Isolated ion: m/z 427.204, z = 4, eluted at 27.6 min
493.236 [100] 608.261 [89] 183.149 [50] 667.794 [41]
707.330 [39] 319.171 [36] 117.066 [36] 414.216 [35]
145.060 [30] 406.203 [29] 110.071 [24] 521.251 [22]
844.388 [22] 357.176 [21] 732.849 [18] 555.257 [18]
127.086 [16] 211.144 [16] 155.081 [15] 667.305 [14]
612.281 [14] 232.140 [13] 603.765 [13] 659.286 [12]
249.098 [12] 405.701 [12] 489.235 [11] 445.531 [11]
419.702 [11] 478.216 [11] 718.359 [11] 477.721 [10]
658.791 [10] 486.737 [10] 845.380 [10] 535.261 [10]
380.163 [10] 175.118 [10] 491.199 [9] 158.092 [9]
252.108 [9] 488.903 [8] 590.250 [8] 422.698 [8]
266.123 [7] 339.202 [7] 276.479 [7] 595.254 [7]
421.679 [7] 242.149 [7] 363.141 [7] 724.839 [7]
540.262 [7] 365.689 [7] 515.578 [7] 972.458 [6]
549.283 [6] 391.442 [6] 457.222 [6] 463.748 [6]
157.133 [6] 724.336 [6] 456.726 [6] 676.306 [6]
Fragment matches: 110.071 imm(H), 117.066 a2, 127.086 internal GP-CO, 145.060 b2, 155.081 internal GP, 158.092 y1-NH3, 175.118 y1, 183.149 internal PL-CO, 211.144 internal PL, 232.140 y2, 242.149 internal LQ, 252.108 internal NH, 266.123 internal HQ, 319.171 y3, 339.202 internal PLQ, 406.203 y4, 422.698 y8^2, 477.721 y9-H2O^2, 478.216 y9-NH3^2, 488.903 y13^3, 489.235 y13^3+i, 493.236 y5, 521.251 y14^3, 540.262 y15^3, 555.257 y10^2, 590.250 y6-H2O, 603.765 y11-NH3^2, 608.261 y6, 612.281 y11^2, 667.305 y12-H2O^2, 667.794 y12-NH3^2, 676.306 y12^2, 707.330 y7, 718.359 internal PLQNHQ, 724.336 y13-NH3^2, 724.839 y13-NH3^2+i, 732.849 y13^2, 844.388 y8
Match: SGPLQNHQHVDSSSGR (almost certain, 99%)
Mods: none
Formula: C68H108N26O26
Monoisotopic mass: 1704.7928 Da
Share of listed intensity explained: 76%
Backbone bonds with an ion: 14 of 15
Source protein: AMMECR1-like protein (AMMECR1L, Q6DCA0)
Protein positions: 46-61

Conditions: The sample was obtained from Homo sapiens. The experiment used HCD for fragmentation.